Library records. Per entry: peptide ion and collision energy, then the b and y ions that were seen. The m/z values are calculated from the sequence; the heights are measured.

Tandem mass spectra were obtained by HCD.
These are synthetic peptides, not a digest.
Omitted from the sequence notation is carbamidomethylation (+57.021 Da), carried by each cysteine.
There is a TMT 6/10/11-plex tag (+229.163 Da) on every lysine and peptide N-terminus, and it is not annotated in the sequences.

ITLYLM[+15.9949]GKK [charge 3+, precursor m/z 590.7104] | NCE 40
'343.254': 100 b1,
'367.270': 10 y2++,
'376.276': 50 y1,
'395.781': 39 y3++,
'444.302': 78 b2,
'469.299': 3 y4++,
'525.841': 9 y5++,
'557.386': 85 b3,
'607.373': 5 y6++,
'663.915': 3 y7++,
'714.438': 10 y8++,
'720.449': 79 b4,
'790.555': 31 y3,
'833.533': 40 b5,
'937.591': 3 y4,
'980.569': 2 b6,
'1050.675': 3 y5,
'1213.738': 1 y6

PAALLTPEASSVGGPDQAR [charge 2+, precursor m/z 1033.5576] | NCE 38
'175.119': 23 y1,
'246.156': 5 y2,
'327.223': 3 b1,
'374.215': 77 y3,
'398.260': 54 b2,
'469.297': 100 b3,
'582.381': 82 b4,
'586.294': 5 y5,
'643.316': 5 y6,
'695.465': 51 b5,
'700.337': 9 y7,
'796.513': 35 b6,
'799.406': 5 y8,
'886.438': 5 y9,
'973.470': 4 y10,
'1022.608': 4 b8,
'1044.507': 13 y11,
'1093.646': 3 b9,
'1173.549': 2 y12,
'1180.677': 2 b10,
'1267.710': 1 b11,
'1270.602': 32 y13,
'1371.650': 12 y14,
'1484.734': 9 y15,
'1597.818': 5 y16,
'1668.855': 3 y17

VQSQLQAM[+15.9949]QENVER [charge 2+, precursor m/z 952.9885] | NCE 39
'175.119': 64 y1,
'304.162': 11 y2,
'329.239': 100 b1,
'403.230': 9 y3,
'457.297': 61 b2,
'517.273': 43 y4,
'544.329': 32 b3,
'646.315': 8 y5,
'672.388': 72 b4,
'774.374': 16 y6,
'785.472': 45 b5,
'913.530': 49 b6,
'984.568': 31 b7,
'992.447': 2 y8,
'1120.505': 2 y9

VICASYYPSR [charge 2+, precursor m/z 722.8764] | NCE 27
'175.119': 36 y1,
'262.151': 1 y2,
'329.239': 100 b1,
'359.204': 25 y3,
'442.323': 39 b2,
'522.267': 10 y4,
'602.353': 14 b3,
'673.390': 11 b4,
'685.330': 6 y5,
'760.422': 17 b5,
'772.362': 10 y6,
'843.400': 10 y7,
'923.486': 22 b6,
'1003.430': 21 y8,
'1086.549': 29 b7,
'1116.514': 37 y9,
'1270.634': 5 b9

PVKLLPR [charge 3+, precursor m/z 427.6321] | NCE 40
'175.119': 71 y1,
'272.172': 43 y2,
'385.256': 11 y3,
'392.278': 100 b3++,
'426.291': 17 b2,
'428.303': 16 y5++,
'448.820': 51 b4++,
'477.837': 6 y6++,
'498.340': 17 y4,
'505.362': 13 b5++,
'855.598': 8 y5

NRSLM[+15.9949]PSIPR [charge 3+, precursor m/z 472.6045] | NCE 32
'175.119': 30 y1,
'250.661': 18 b2++,
'272.172': 17 y2,
'285.174': 28 y5++,
'294.177': 13 b3++,
'344.213': 5 b1,
'350.719': 8 b4++,
'358.692': 2 y6++,
'385.256': 8 y3,
'424.237': 15 b5++,
'472.288': 17 y4,
'516.279': 27 b7++,
'569.341': 100 y5,
'572.821': 19 b8++,
'587.346': 2 b3,
'621.347': 5 b9++,
'700.430': 3 b4,
'716.376': 4 y6,
'829.460': 2 y7,
'916.492': 1 y8,
'1031.551': 2 b7

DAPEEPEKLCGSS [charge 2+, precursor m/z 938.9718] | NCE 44
'345.197': 100 b1,
'416.234': 25 b2,
'513.287': 4 b3,
'642.330': 9 b4,
'677.866': 2 b8++,
'771.372': 7 b5,
'880.476': 2 y6,
'997.468': 2 b7,
'1106.571': 3 y8

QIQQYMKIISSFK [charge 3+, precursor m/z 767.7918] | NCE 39
'120.081': 29 Imm-F,
'358.229': 71 b1,
'376.276': 86 y1,
'471.313': 29 b2,
'523.344': 29 y2,
'599.371': 29 b3,
'610.376': 29 y3,
'640.921': 29 y7++,
'689.899': 100 b7++,
'697.408': 71 y4,
'706.441': 14 y8++,
'727.430': 29 b4,
'746.442': 57 b8++,
'787.973': 29 y9++,
'802.984': 29 b9++,
'810.492': 57 y5,
'852.002': 14 y10++,
'890.493': 29 b5,
'916.031': 14 y11++,
'923.576': 29 y6,
'972.573': 29 y12++,
'1378.792': 29 b7

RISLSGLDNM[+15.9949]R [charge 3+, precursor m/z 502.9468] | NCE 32
'175.119': 15 y1,
'193.639': 3 b1++,
'293.697': 5 b3++,
'332.658': 1 y5++,
'350.239': 4 b4++,
'386.271': 2 b1,
'393.755': 7 b5++,
'404.685': 2 y7++,
'422.266': 8 b6++,
'436.197': 18 y3,
'478.808': 11 b7++,
'536.322': 100 b8++,
'551.224': 13 y4,
'593.343': 31 b9++,
'664.308': 3 y5,
'666.861': 5 b10++,
'699.471': 1 b4,
'721.330': 6 y6,
'808.362': 8 y7,
'843.525': 1 b6,
'1071.636': 1 b8,
'1185.679': 2 b9